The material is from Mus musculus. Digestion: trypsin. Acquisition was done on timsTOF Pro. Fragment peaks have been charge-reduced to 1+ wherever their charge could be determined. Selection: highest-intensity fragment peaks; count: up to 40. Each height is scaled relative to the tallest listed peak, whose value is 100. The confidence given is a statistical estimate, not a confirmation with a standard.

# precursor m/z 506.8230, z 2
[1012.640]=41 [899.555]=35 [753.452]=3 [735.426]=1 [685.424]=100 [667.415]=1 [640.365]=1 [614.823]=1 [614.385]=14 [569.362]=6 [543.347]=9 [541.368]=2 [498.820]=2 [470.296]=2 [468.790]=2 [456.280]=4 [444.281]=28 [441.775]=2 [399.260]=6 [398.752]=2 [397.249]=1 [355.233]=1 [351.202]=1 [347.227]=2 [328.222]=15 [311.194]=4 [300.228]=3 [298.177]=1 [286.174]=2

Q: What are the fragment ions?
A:
mz,ion
347.23,y3
444.28,y4
543.35,y5
614.39,y6
685.42,y7
899.56,y8
328.22,b2
399.26,b3
470.30,b4
569.36,b5
753.45,b7
667.42,y7-H2O
311.19,b2-NH3
300.23,a2
541.37,a5
1012.64,prec
286.17,K(hib)A internal
298.18,PSI internal
456.28,K(hib)AAV internal

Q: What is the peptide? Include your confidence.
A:
  IK(hib)AAVPSIK | 90%

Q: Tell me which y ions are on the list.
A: y3, y4, y5, y6, y7 and y8.

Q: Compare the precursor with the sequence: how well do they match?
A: Against the calculated m/z of 506.8237, the error is -1.4 ppm.